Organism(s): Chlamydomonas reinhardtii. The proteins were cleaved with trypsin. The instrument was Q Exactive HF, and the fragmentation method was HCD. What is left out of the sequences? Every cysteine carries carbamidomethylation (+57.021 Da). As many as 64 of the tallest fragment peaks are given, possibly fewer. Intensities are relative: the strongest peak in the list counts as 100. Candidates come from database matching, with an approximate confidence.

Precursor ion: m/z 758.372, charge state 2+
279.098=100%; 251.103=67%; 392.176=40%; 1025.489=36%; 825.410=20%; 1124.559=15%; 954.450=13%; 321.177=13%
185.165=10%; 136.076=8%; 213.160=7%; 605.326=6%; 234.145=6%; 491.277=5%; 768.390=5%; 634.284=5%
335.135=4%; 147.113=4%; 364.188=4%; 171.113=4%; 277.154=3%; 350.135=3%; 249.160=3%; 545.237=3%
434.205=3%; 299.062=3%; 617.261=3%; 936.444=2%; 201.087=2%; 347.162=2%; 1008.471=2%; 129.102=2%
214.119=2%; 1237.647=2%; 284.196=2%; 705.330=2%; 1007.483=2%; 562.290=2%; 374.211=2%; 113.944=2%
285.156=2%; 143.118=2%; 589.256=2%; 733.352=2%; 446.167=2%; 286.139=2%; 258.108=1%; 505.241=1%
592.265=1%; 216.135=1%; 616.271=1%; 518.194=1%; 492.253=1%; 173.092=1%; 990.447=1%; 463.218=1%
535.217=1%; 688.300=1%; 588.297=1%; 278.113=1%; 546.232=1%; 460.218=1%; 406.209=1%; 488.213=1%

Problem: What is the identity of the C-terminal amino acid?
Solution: Lysine (K)

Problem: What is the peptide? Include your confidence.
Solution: DYLVAEGYNVASSK
Confidence: firm, 99%
Alternative assignments: -

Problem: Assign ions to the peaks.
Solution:
ion	m/z
y1-H2O	129.10
Y immonium	136.08
VA-CO internal	143.12
y1	147.11
VA internal	171.11
AE-CO internal	173.09
LV-CO internal	185.17
AE internal	201.09
LV internal	213.16
NV internal	214.12
y2-H2O	216.14
y2	234.15
YL-CO internal	249.16
a2	251.10
AEG internal	258.11
YL internal	277.15
YN internal	278.11
b2	279.10
LVA internal	284.20
NVA internal	285.16
y3	321.18
GYN internal	335.14
EGY internal	350.14
a3	364.19
GYNV internal	434.21
y5	491.28
b5	562.29
y6-NH3	588.30
y6	605.33
y7	768.39
y8	825.41
y9-H2O	936.44
y9	954.45
y10-H2O	1007.48
y10-NH3	1008.47
y10	1025.49
y11	1124.56
y12	1237.65